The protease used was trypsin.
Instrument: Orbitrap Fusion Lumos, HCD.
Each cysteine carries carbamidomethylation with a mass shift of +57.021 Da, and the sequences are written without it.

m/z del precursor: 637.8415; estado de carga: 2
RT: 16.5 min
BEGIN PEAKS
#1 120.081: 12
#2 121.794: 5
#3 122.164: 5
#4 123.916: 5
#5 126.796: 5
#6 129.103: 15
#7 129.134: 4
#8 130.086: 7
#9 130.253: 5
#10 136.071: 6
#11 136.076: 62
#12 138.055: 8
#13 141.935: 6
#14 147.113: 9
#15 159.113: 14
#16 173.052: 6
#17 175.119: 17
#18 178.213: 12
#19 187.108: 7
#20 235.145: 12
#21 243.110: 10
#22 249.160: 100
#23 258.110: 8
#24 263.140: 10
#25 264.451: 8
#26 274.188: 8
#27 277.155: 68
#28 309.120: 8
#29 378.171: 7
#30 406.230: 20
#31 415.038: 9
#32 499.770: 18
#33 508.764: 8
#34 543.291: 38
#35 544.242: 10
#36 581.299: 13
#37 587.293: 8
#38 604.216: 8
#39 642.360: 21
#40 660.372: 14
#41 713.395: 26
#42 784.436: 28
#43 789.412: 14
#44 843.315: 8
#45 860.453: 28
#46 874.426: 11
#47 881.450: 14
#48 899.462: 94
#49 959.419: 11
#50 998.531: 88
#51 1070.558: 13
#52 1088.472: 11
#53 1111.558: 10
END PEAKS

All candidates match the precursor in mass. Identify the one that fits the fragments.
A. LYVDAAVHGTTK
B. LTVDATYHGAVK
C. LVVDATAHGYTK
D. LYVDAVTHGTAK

A
Matches (b and y ions) = 11 for A, 2 for B, 2 for C and 8 for D.

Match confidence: 99%
Peak identities:
249.160	a2
899.462	y9
998.531	y10
277.155	b2
136.076	Imm-Y
543.291	y5
784.436	y8
713.395	y7
642.360	y6
406.230	y4
499.770	y10(2+)
129.103	y1-18
881.450	y9-18
581.299	y11(2+)
235.145	int. YV-28
263.140	int. YV
147.113	y1
258.110	int. DAA
130.086	y1-17
378.171	int. YVD